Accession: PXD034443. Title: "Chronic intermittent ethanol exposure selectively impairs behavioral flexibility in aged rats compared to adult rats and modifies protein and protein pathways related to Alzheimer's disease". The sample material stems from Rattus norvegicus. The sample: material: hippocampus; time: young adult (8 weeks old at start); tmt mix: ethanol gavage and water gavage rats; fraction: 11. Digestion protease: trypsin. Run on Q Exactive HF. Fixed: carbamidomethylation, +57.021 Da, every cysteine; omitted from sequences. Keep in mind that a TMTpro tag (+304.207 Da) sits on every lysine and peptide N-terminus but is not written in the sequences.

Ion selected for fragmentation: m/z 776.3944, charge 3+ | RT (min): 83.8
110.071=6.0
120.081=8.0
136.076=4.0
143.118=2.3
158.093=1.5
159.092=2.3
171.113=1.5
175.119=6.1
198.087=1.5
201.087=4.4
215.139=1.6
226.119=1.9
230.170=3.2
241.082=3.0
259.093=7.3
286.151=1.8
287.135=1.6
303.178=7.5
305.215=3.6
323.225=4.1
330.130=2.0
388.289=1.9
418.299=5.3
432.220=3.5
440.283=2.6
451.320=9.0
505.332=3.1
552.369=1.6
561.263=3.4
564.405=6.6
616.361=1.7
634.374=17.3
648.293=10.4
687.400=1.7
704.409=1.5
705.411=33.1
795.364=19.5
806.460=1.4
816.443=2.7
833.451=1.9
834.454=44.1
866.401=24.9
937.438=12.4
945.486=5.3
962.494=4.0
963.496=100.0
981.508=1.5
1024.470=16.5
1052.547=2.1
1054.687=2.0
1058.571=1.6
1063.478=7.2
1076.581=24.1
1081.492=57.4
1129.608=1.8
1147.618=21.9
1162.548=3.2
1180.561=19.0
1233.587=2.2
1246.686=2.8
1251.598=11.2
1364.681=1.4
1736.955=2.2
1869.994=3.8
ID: LSEAEELAVGSAAFSEEQR (high)
PTMs: only the fixed ones
Chemical formula: C93[13C]7H160N24[15N]2O37
Monoisotopic mass: 2326.1613 Da
Precursor error: +0.0 ppm
Source protein: Peroxisomal biogenesis factor 26 (Pex26, A6ILB8)
Labelled peaks: 120.081 imm. F, 143.118 int AV-CO, 158.093 y1-NH3, 171.113 int AV, 175.119 y1, 201.087 int EA, 241.082 int EE-H2O, 259.093 int EE, 286.151 y2-NH3, 287.135 int GSAA, 303.178 y2, 305.215 whole tag, 330.130 int EAE, 418.299 b1, 432.220 y3, 505.332 b2, 561.263 y4, 616.361 b3-H2O, 634.374 b3, 648.293 y5, 687.400 b4-H2O, 705.411 b4, 795.364 y6, 806.460 a5, 816.443 b5-H2O, 834.454 b5, 866.401 y7, 937.438 y8, 945.486 b6-H2O, 963.496 b6, 1024.470 y9, 1058.571 b7-H2O, 1063.478 y10-H2O, 1076.581 b7, 1081.492 y10, 1129.608 b8-H2O, 1147.618 b8, 1162.548 y11-H2O, 1180.561 y11, 1233.587 y12-H2O, 1246.686 b9, 1251.598 y12, 1364.681 y13